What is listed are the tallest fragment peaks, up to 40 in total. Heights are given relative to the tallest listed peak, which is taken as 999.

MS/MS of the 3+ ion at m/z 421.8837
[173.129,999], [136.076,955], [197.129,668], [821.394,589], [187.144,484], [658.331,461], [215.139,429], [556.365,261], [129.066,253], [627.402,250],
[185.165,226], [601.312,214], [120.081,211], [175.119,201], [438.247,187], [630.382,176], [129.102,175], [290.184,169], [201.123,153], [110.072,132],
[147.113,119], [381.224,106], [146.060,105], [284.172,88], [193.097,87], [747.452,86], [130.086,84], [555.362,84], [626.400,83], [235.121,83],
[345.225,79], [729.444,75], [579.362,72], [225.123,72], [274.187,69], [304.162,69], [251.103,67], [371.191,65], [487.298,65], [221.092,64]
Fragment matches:
110.07,imm(H)
129.10,y1-H2O
130.09,y1-NH3
136.08,imm(Y)
147.11,y1
215.14,a2
225.12,b2-H2O
284.17,y2
381.22,y3
438.25,y4
601.31,y5
658.33,y6
821.39,y7
Possible sequences:
1. EISIYGYGPHK (0.99)
Elemental formula: C59H86N14O17
Calculated mass: 1262.6295 Da
Precursor mass error: -0.2 ppm
Bond coverage: 7 of 10
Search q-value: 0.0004
Measured neutral mass: 1262.629 Da

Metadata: The study covers Spodoptera frugiperda and Trichoplusia ni. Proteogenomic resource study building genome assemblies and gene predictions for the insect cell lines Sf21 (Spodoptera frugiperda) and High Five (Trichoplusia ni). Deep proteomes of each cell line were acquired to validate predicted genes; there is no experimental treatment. Recorded for this sample: strain: Sf21; material: cells; extract: tryptic peptides, high pH reversed-phase prefractionated; method: MaxQuant Andromeda peak list, HCD FTMS. Protease: trypsin. Multiply charged fragments may be listed at their singly charged m/z, since the data were charge-deconvoluted.